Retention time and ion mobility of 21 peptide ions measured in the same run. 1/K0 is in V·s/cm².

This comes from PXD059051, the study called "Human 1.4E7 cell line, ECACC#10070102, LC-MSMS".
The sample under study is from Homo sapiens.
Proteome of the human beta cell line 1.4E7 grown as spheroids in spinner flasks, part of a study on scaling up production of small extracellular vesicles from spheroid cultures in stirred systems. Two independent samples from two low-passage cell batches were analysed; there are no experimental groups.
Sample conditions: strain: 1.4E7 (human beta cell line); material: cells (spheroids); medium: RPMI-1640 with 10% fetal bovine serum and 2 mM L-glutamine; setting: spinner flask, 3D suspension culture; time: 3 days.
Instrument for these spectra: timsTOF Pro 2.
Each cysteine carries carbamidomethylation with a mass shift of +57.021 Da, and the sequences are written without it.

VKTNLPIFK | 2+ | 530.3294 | 23.3 min | 0.848
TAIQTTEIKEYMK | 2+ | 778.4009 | 23.2 min | 1.058
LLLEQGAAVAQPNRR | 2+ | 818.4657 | 20.1 min | 1.122
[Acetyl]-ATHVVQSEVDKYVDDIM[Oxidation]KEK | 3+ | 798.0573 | 27.6 min | 0.982
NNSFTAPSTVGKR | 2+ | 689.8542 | 11.6 min | 0.965
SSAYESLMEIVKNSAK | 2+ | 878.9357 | 38.9 min | 1.170
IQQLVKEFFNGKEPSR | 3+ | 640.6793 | 28.0 min | 0.894
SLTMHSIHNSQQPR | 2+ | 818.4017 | 9.1 min | 1.086
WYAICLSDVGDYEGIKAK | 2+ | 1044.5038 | 35.3 min | 1.223
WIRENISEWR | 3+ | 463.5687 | 24.8 min | 0.758
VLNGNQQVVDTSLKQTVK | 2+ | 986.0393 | 19.7 min | 1.187
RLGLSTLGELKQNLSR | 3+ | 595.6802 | 30.4 min | 0.870
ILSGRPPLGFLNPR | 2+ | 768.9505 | 32.5 min | 1.060
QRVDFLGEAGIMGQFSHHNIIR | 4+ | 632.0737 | 34.0 min | 0.882
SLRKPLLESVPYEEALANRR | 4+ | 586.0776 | 27.4 min | 0.916
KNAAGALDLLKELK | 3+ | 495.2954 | 32.5 min | 0.825
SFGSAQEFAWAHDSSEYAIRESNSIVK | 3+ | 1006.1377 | 33.5 min | 1.167
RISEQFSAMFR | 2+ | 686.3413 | 28.5 min | 0.963
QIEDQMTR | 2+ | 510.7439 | 9.3 min | 0.816
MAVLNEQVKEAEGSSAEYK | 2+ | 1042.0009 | 20.9 min | 1.208
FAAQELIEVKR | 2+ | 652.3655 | 25.8 min | 0.965